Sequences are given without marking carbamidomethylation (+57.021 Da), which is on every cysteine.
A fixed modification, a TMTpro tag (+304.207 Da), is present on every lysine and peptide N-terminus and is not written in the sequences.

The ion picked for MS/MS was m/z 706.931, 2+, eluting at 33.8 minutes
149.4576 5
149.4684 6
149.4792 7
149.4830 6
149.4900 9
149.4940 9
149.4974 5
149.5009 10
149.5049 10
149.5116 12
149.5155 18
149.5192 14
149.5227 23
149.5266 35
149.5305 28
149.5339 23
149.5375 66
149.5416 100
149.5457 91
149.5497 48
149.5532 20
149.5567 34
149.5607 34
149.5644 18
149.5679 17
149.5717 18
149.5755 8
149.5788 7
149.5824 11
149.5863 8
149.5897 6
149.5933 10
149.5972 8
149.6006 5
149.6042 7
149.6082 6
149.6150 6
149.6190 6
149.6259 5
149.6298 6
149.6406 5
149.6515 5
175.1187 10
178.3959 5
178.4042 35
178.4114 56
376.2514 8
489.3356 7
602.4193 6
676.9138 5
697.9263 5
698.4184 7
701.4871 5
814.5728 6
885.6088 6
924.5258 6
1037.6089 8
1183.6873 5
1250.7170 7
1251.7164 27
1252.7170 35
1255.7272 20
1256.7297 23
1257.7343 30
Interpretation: ALIVLAHSER
Probability correct: 0.90
Calculated monoisotopic mass: 1411.8472 Da
Share of listed intensity explained: 7%
Protein: NAD(P)H dehydrogenase [quinone] 1 (NQO1, P15559)
Taxon: Homo sapiens
Observed mass: 1411.847 Da
Order not shown by the fragments: H7-E9
Labelled peaks: 175.1187 y1, 376.2514 b1, 1037.6089 y9, 698.4184 precursor-NH3^2+, 489.3356 b2, 924.5258 y8, 885.6088 b6, 602.4193 b3, 814.5728 b5, 701.4871 b4, 697.9263 precursor-H2O^2+

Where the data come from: Source organism: Homo sapiens. Sample conditions: strain: HCT116; material: cell lysate; extract: soluble fraction after 48-58 °C heat gradient; multiplexed treatments: water control, O-acetyl-ADP-ribose, ADP-ribose, nicotinamide, NAD, AMP (1 mM each). Proteins were subjected to digestion with trypsin. Instrument: Orbitrap Fusion Lumos; fragmentation: HCD.